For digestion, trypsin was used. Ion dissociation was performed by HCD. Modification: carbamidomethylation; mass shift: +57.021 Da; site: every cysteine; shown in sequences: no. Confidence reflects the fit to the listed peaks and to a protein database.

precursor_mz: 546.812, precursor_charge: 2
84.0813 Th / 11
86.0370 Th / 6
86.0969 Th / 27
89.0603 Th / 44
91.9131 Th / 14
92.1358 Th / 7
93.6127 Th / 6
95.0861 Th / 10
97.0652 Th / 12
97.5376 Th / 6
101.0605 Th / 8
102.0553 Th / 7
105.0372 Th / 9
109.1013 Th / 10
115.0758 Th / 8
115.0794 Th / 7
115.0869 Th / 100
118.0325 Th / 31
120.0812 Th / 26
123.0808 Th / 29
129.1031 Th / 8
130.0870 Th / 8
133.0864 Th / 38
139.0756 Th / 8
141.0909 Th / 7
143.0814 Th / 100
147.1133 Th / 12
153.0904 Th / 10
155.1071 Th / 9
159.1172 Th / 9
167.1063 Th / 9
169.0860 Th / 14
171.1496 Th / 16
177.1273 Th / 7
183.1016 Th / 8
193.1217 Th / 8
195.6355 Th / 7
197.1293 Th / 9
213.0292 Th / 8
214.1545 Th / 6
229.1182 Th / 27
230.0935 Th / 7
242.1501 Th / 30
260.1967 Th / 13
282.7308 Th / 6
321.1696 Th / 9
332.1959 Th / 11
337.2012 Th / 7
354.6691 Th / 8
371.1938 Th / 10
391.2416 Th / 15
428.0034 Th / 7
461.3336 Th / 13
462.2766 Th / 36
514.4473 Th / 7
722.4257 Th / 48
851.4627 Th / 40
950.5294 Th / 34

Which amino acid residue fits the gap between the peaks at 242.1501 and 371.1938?
A gap of 129.0437 fits glutamate (E), residue mass 129.0426.

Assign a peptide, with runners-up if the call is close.
(carb)-VVEFLAMLK [99%]

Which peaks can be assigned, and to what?
b1 at 143.0814 | a1 at 115.0869 | y6 at 722.4257 | y7 at 851.4627 | y4 at 462.2766 | y8 at 950.5294 | b2 at 242.1501 | immonium L/I at 86.0969 | VE internal at 229.1182 | immonium F at 120.0812 | y3 at 391.2416 | y2 at 260.1967 | y1 at 147.1133 | FLA internal at 332.1959 | immonium K-NH3 at 84.0813 | b3 at 371.1938 | y1-H2O at 129.1031 | y1-NH3 at 130.0870 | immonium E at 102.0553 | a2 at 214.1545

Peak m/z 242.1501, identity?
mz=242.1501; ion=b2; description=the first 2 residues (VV), charge 1+